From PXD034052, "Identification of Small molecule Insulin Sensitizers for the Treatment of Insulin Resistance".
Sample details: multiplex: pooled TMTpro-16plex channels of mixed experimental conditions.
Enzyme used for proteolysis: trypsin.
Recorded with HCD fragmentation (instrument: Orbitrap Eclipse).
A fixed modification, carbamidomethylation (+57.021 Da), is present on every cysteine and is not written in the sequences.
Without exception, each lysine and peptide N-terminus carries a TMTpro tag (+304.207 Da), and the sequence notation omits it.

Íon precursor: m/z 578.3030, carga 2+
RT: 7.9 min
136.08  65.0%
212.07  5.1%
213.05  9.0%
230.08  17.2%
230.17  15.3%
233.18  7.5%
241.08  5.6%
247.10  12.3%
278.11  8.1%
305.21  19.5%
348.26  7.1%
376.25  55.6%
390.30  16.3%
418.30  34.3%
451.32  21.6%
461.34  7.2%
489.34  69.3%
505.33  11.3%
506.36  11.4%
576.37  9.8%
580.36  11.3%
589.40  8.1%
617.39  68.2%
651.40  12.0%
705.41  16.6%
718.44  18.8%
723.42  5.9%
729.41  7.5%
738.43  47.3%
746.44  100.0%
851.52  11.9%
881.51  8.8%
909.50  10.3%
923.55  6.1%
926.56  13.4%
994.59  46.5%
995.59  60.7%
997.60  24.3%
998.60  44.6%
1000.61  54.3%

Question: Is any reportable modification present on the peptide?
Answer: None to report.

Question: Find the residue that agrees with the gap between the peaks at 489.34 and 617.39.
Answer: Gap: 128.05 | Match: glutamine (Q) | Residue mass: 128.06

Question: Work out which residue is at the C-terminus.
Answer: N = asparagine.

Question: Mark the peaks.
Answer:
y2 247.10
b1 376.25
b2 489.34
b3 617.39
b4 746.44
b5 909.50
y2-NH3 230.08
b4-NH3 729.41
a1 348.26
a2 461.34
a3 589.40
a4 718.44
a5 881.51
int(YN) 278.11
Y immonium 136.08
cleaved tag 305.21

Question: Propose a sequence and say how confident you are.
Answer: ALQEYNN
Certainty: fairly high, 95%
Alternative assignments: -